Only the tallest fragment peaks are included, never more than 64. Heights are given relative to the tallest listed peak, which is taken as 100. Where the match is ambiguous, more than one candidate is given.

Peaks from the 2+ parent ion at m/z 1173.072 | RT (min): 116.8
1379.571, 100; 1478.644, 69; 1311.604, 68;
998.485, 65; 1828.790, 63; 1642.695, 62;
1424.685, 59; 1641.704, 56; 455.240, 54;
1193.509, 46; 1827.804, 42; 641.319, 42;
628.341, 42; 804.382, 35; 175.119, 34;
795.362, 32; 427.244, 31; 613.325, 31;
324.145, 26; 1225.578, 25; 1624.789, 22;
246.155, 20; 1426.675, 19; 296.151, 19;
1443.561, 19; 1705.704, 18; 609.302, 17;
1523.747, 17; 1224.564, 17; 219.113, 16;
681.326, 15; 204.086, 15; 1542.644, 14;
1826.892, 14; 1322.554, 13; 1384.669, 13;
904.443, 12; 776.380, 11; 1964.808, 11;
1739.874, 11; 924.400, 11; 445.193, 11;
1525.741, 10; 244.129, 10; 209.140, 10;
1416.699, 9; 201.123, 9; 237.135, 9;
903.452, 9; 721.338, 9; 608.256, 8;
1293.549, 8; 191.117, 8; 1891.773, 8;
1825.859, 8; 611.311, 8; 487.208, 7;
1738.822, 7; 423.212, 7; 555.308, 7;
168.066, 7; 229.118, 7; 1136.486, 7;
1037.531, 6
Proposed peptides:
  KDLYSNTVLSGGSTMYPGIADR (90%)
Calculated mass: 2344.1369 Da
Cleavages seen: 10 of 21
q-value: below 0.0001
Marked peaks: y1 at 175.119, y6 at 628.341, y12 at 1224.564, y13 at 1311.604, y14 at 1424.685, y15 at 1523.747, y16 at 1624.789, y17 at 1738.822, y18 at 1825.859, b2 at 244.129, b6 at 721.338, y6-17 at 611.311, b7-18 at 804.382, b8-18 at 903.452, b8-17 at 904.443, b12-18(2+) at 609.302
Likely interfering peptide: AFVHWYVGEGM[+15.9949]EEGEFSEAR, charge 2, m/z 1173.52; its peaks: b2 at 219.113, y2 at 246.155, b4 at 455.240, b5 at 641.319, y7 at 795.362, y8 at 924.400, y13 at 1443.561, y15 at 1705.704, y16 at 1891.773

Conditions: The sample under study is from Schistosoma mansoni. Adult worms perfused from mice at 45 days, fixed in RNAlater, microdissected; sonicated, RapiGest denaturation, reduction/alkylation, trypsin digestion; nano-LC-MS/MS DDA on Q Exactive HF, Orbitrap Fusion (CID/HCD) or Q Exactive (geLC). Sample conditions: material: male head; time: adult, 45 days after mouse infection; sex: male. Digest: trypsin.